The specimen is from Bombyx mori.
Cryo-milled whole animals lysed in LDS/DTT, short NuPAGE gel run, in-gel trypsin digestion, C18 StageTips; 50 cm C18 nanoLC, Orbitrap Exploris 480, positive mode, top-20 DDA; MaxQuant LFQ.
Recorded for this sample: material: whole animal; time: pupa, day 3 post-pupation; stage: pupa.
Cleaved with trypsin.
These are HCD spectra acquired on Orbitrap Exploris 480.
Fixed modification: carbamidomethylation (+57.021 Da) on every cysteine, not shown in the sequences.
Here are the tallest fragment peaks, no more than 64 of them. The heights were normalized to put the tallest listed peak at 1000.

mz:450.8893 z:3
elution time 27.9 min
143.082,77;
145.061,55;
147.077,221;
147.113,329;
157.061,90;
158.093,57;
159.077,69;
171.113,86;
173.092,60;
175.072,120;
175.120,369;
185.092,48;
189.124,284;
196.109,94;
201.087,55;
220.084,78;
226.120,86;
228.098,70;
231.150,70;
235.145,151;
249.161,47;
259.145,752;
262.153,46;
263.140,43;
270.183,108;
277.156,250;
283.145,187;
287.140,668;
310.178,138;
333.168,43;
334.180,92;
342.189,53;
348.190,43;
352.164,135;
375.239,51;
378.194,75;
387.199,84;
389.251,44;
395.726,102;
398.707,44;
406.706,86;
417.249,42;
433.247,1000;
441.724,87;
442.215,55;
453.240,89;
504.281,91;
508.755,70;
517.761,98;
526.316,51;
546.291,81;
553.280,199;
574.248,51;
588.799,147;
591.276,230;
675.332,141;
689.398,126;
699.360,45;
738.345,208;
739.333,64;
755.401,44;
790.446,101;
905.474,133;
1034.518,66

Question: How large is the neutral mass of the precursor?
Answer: By the relation M = (m/z − 1.00728) × 3, M is 1349.646 Da.

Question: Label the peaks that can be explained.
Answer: y1 +R (175.120); y2 +S (262.153); y3 +L (375.239); y4 +E (504.281); y6 +GK (689.398); y7 +T (790.446); y7++ (395.726); y8 +D (905.474); y8++ (453.240); y9 +E (1034.518); y9++ (517.761); y10++ +A (553.280); y11++ +A (588.799); b2 +SS (175.072); y1-NH3 (158.093); y9-H2O++ (508.755); b2-H2O (157.061); b3-H2O (228.098); a2 (147.077)

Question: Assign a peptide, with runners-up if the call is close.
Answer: SSAAEDTGKELSR (prob. 0.99)

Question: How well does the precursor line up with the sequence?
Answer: The m/z should be 450.8880 in theory, so the error is +2.8 ppm.

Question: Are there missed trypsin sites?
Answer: Missed after K9; count 1.

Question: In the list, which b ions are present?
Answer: b2.

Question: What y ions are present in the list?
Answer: y1, y2, y3, y4, y6, y7, y8, y9, y10 and y11.